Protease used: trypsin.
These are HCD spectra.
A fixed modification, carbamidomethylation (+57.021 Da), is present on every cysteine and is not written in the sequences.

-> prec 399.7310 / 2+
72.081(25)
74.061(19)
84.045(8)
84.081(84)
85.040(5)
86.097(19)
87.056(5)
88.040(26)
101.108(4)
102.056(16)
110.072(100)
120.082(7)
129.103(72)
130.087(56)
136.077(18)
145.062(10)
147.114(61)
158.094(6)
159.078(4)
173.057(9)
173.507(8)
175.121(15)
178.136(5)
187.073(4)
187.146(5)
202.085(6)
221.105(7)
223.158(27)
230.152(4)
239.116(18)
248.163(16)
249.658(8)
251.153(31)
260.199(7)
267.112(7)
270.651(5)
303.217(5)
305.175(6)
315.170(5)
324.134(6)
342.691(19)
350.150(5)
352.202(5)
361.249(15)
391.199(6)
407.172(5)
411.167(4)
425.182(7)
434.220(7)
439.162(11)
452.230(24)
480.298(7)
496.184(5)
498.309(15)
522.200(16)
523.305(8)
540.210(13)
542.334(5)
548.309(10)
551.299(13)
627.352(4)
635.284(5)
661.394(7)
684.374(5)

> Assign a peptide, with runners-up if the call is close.
HLSNVTK
Match probability: 99%

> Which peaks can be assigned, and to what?
72.081 → V immonium
74.061 → T immonium
84.081 → K-NH3 immonium
86.097 → L/I immonium
87.056 → N immonium
101.108 → K immonium
110.072 → H immonium
129.103 → y1-H2O
130.087 → y1-NH3
147.114 → y1
202.085 → internal-SN
223.158 → a2
230.152 → y2-H2O
248.163 → y2
251.153 → b2
315.170 → internal-LSN
434.220 → b4-H2O
452.230 → b4
523.305 → a5
548.309 → y5
551.299 → b5
661.394 → y6

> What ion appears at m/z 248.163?
m/z: 248.163 | Ion: y2 | Description: the last 2 residues (TK), charge 1+

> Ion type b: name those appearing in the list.
b2, b4 and b5.